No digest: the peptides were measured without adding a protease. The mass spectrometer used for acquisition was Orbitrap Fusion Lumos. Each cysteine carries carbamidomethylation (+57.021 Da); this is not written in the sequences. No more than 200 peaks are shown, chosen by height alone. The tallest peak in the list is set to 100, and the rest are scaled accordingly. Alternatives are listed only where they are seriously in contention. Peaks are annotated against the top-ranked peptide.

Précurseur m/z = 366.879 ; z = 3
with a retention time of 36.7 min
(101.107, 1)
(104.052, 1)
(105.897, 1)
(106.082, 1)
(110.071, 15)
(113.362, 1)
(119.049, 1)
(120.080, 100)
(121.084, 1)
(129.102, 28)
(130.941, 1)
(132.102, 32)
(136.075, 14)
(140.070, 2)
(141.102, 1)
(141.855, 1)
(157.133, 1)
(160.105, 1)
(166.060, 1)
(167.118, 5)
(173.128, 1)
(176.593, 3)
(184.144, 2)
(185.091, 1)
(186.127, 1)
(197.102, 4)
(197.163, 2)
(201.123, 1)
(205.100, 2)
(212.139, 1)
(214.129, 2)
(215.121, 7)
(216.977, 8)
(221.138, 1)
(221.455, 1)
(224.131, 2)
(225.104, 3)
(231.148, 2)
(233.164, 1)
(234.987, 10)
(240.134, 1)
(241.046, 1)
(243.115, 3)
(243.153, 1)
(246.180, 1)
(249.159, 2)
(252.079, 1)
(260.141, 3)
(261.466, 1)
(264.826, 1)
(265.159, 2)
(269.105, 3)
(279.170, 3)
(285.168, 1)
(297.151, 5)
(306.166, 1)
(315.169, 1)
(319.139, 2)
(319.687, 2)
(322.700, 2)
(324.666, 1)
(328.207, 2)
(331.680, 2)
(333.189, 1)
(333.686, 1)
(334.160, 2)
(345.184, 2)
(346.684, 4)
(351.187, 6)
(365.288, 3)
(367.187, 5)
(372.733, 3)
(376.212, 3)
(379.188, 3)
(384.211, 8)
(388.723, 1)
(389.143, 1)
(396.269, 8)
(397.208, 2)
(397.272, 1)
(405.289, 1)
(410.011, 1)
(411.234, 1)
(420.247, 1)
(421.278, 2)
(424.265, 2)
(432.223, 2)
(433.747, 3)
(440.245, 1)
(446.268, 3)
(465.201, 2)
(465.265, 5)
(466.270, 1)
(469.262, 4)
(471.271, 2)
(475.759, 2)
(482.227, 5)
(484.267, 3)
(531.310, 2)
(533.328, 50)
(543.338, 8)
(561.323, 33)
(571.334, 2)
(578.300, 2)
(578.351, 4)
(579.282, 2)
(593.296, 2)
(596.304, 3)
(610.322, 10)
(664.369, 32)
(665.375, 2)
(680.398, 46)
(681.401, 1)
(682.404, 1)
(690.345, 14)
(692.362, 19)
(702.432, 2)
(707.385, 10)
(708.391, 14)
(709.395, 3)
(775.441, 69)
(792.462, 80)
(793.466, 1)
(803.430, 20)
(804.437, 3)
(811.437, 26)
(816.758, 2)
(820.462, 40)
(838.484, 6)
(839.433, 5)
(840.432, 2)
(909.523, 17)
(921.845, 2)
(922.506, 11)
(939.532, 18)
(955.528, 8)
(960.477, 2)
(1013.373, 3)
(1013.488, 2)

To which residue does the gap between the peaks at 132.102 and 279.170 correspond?
Observed difference: 147.068. Matching residue: phenylalanine (F). Residue mass: 147.068.

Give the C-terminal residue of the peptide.
L/I, that is, leucine or isoleucine.

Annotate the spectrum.
101.11 a1, 104.05 Imm-M, 110.07 Imm-H, 120.08 Imm-F, 121.08 Imm-F M+1, 132.10 y1, 243.12 b2-NH3, 260.14 b2, 279.17 y2, 297.15 b5-NH3^2, 345.18 b6-H2O^2, 351.19 int. HGR, 379.19 b3-H2O, 397.21 b3, 420.25 y7^2, 424.27 int. GRPL, 475.76 b8-NH3^2, 482.23 int. MHGR, 484.27 b8^2, 593.30 b5-NH3, 610.32 b5, 690.35 b6-NH3, 702.43 y6, 707.39 b6, 792.46 a7, 793.47 a7 M+1, 803.43 b7-NH3, 804.44 b7-NH3 M+1, 820.46 b7

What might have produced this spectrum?
KMHGRPLFL, 99%

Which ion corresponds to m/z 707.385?
Identity of m/z 707.385: b6 - the first 6 residues (KMHGRP), charge 1+.

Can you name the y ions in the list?
y1, y2, y6 and y7.

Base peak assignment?
m/z 120.080, ion Imm-F, the immonium ion of phenylalanine.

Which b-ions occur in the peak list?
b2, b3, b5, b6, b7 and b8.